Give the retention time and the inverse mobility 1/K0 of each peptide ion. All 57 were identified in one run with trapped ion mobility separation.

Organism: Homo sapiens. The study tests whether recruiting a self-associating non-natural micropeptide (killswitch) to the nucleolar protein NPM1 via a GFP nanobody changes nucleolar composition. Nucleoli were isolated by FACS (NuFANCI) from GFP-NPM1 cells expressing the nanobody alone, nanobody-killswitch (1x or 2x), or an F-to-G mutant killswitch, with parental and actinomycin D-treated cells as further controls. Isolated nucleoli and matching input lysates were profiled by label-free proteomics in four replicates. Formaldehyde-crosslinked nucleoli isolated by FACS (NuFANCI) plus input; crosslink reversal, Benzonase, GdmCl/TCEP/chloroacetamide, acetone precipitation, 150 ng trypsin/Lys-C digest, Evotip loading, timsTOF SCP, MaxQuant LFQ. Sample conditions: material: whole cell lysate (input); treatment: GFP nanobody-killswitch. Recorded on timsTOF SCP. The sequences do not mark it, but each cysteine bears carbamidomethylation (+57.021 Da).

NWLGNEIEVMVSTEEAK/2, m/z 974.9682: 55.9 min, 1/K0 1.162
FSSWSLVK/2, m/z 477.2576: 35.9 min, 1/K0 0.807
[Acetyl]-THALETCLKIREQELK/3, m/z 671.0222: 30.0 min, 1/K0 0.933
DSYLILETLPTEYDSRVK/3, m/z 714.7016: 47.8 min, 1/K0 0.943
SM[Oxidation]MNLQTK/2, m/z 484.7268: 14.5 min, 1/K0 0.834
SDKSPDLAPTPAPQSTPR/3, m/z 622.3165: 20.1 min, 1/K0 0.901
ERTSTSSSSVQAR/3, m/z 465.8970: 10.7 min, 1/K0 0.777
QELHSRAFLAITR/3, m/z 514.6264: 31.3 min, 1/K0 0.824
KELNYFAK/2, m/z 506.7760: 19.3 min, 1/K0 0.864
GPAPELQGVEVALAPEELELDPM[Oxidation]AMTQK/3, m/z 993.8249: 56.3 min, 1/K0 1.206
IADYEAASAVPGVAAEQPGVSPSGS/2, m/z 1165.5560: 37.2 min, 1/K0 1.265
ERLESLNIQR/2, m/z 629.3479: 23.0 min, 1/K0 0.946
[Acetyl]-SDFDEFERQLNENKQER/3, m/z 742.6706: 37.2 min, 1/K0 0.953
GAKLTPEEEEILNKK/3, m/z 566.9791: 23.8 min, 1/K0 0.875
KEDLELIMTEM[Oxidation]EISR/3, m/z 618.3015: 47.4 min, 1/K0 0.829
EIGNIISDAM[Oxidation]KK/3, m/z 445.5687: 34.9 min, 1/K0 0.781
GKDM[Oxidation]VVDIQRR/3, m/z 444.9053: 13.9 min, 1/K0 0.735
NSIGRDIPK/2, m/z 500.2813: 15.2 min, 1/K0 0.865
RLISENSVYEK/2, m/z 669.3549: 18.8 min, 1/K0 0.984
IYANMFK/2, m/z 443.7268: 29.0 min, 1/K0 0.783
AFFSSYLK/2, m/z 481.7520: 38.9 min, 1/K0 0.832
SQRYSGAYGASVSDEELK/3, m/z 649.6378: 22.4 min, 1/K0 0.950
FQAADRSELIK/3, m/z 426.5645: 21.2 min, 1/K0 0.784
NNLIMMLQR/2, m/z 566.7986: 41.8 min, 1/K0 0.889
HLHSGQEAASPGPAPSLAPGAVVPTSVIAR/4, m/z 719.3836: 38.7 min, 1/K0 1.045
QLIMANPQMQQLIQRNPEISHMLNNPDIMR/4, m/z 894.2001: 53.4 min, 1/K0 1.045
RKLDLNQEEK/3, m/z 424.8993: 12.2 min, 1/K0 0.738
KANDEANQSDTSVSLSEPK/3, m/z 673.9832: 18.1 min, 1/K0 0.959
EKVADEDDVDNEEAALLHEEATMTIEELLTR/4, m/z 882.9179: 61.4 min, 1/K0 1.091
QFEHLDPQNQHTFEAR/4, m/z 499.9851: 23.6 min, 1/K0 0.850
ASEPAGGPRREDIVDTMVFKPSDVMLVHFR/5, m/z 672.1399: 47.3 min, 1/K0 0.934
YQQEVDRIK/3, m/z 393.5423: 13.9 min, 1/K0 0.714
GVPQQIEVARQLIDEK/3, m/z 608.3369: 40.6 min, 1/K0 0.891
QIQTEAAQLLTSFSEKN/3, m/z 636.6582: 48.1 min, 1/K0 0.907
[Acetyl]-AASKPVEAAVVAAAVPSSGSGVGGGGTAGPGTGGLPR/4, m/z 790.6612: 42.5 min, 1/K0 1.095
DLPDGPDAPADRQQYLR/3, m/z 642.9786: 27.1 min, 1/K0 0.848
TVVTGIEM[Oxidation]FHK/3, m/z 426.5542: 26.8 min, 1/K0 0.758
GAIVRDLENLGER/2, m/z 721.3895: 33.4 min, 1/K0 1.035
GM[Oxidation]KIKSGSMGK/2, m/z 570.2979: 21.5 min, 1/K0 0.887
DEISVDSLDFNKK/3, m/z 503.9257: 33.9 min, 1/K0 0.804
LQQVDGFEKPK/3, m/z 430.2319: 19.3 min, 1/K0 0.749
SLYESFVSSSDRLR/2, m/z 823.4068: 37.0 min, 1/K0 1.122
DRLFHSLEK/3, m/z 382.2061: 20.7 min, 1/K0 0.721
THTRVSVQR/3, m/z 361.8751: 10.7 min, 1/K0 0.721
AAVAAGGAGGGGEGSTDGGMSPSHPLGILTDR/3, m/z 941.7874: 49.2 min, 1/K0 1.135
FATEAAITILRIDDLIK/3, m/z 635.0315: 58.6 min, 1/K0 0.903
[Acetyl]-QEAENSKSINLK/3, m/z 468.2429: 23.1 min, 1/K0 0.808
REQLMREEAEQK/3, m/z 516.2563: 11.9 min, 1/K0 0.829
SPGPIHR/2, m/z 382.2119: 13.6 min, 1/K0 0.729
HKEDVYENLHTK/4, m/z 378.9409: 13.0 min, 1/K0 0.723
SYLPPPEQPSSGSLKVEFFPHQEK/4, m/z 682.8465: 39.3 min, 1/K0 0.946
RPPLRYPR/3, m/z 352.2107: 13.7 min, 1/K0 0.712
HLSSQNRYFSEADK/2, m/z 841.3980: 16.3 min, 1/K0 1.067
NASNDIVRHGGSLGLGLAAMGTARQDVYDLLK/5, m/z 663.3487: 53.4 min, 1/K0 0.933
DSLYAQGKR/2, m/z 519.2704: 12.0 min, 1/K0 0.887
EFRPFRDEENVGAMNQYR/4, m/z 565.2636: 30.1 min, 1/K0 0.866
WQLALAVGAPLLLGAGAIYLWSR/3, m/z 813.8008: 64.8 min, 1/K0 1.131